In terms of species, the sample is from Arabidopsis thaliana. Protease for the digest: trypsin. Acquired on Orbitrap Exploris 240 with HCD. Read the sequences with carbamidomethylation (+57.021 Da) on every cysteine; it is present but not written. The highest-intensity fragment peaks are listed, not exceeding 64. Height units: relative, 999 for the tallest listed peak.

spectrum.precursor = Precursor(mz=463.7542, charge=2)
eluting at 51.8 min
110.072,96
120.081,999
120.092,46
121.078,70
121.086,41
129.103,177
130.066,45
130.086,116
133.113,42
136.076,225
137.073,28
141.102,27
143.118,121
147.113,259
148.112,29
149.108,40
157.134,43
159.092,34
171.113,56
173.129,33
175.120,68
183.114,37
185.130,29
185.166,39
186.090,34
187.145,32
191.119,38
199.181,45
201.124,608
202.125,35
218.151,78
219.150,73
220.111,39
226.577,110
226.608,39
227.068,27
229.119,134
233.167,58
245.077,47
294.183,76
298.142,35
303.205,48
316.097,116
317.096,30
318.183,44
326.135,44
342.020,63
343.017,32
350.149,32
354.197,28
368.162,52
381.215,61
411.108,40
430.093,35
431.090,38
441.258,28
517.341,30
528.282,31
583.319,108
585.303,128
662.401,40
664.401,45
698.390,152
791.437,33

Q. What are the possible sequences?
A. DLLGFYAK
Confidence: 0.99

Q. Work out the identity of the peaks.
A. [(147.11, "y1"), (218.15, "y2"), (381.22, "y3"), (528.28, "y4"), (585.30, "y5"), (698.39, "y6"), (229.12, "b2"), (129.10, "y1-H2O"), (130.09, "y1-NH3"), (201.12, "a2"), (143.12, "int LG-CO"), (171.11, "int LG"), (318.18, "int LGF"), (368.16, "int GFY"), (120.08, "Imm-F"), (136.08, "Imm-Y"), (121.09, "Imm-F isotope"), (202.13, "a2 isotope")]

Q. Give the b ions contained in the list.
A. b2.

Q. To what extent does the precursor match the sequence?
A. The theoretical m/z is 463.7527, which gives an error of +3.2 ppm.